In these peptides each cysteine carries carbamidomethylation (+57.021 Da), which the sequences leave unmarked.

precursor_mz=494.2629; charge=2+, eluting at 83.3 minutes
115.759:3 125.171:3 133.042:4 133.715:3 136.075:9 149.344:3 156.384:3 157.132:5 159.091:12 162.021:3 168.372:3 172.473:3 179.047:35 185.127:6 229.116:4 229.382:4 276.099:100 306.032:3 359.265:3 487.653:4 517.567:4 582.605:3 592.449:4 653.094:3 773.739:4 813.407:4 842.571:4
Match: LAVESVLPC (confidence 0.25)
Measured neutral mass: 986.511 Da
Matched peaks:
mz,ion
179.047,y1
276.099,y2
185.127,b2
157.132,a2
133.042,Imm-C(cam)

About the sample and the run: Material from Brugia malayi was analysed. Conditions of this sample: material: whole worms; time: adult female; treatment: PNGase F deglycosylation in 18O water; extract: total tryptic peptides (no enrichment). Proteolytic enzyme: trypsin. Instrument: Q Exactive (fragmentation by HCD).